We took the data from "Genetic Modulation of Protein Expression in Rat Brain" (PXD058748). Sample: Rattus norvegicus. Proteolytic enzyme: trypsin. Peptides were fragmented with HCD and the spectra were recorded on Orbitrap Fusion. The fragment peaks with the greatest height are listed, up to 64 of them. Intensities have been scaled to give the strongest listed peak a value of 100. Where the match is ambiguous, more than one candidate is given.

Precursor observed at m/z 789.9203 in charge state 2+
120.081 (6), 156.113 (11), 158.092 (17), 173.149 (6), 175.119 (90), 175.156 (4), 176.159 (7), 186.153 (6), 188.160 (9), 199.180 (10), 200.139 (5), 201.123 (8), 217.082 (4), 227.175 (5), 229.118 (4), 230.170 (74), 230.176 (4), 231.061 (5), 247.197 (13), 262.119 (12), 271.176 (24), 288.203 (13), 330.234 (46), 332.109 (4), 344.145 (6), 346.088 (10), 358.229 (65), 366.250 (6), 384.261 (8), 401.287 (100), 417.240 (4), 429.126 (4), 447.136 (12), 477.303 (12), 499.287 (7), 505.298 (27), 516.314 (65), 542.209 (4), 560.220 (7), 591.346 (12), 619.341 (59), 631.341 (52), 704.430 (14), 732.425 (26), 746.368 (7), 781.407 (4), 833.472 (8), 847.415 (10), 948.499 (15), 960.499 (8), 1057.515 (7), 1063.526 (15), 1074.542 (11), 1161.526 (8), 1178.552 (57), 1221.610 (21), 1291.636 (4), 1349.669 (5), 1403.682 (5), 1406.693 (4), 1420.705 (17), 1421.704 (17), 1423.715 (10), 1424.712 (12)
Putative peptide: (+229.16)-QFNLTDDDLLR, near certain, 99%
Calculated mass: 1577.8252 Da
Mass error: +0.5 ppm
Matched intensity: 86%
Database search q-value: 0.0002
Protein match: 1,4-alpha-glucan branching enzyme (Gbe1, A0A0G2JTB2)
Protein positions: 591-601
Stretches of unproven order: none
Peak assignments:
401.29,y3
175.12,y1
230.17,intact tag
358.23,b1
516.31,y4
619.34,b3
1178.55,b8
631.34,y5
330.23,a1
505.30,b2
732.43,b4
271.18,y2-NH3
1221.61,y10
158.09,y1-NH3
948.50,b6
1063.53,b7
704.43,a4
288.20,y2
477.30,a2
262.12,int FN
591.35,a3
447.14,int TDDD
1074.54,y9
199.18,int LL-CO
346.09,int DDD
847.42,y7
833.47,b5
201.12,int DL-CO
960.50,y8
1161.53,b8-NH3
384.26,y3-NH3
499.29,y4-NH3
1057.52,y9-NH3
746.37,y6
120.08,F immonium
344.15,int DDL
231.06,int DD
227.18,int LL
1291.64,b9
332.11,int TDD
781.41,precursor-NH3(2+)
229.12,int DL
217.08,int TD